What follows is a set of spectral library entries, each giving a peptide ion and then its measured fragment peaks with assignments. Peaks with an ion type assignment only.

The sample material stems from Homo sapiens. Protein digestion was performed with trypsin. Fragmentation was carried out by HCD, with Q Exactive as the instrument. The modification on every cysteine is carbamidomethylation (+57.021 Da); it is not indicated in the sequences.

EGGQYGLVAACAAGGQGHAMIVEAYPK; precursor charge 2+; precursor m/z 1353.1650
244.168	100	y2
354.148	19	b4-H2O
407.234	41	y3
478.270	32	y4
517.211	21	b5-H2O
574.234	46	b6-H2O
607.311	27	y5
687.322	45	b7-H2O
688.298	25	b7-NH3
705.330	33	b7
706.370	35	y6
786.384	28	b8-H2O
787.374	18	b8-NH3
875.423	24	b9
946.471	23	b10
950.505	18	y8
1000.970	21	y20++
1021.533	25	y9
1086.036	25	y22++
1215.604	41	y11
1344.631	53	parent-NH3++
1400.703	25	y13
1457.711	72	y14
1528.746	56	y15
1599.790	37	y16
1759.802	64	y17
Conf.: 0.99

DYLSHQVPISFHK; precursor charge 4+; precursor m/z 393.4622
110.072	18	imm H
120.082	14	imm F
129.103	18	y1-H2O
130.088	7	y1-NH3
136.077	19	imm Y
147.115	15	y1
201.125	35	internal-LS
225.102	6	internal-SH
251.105	100	a2
266.164	5	y2-H2O
279.101	24	b2
284.175	10	y2
353.161	6	internal-SHQ
364.713	4	y6++
372.171	6	internal-SFH
452.231	9	internal-SHQV
466.246	6	internal-LSHQ
518.277	21	y4
728.421	11	y6
Conf.: 0.99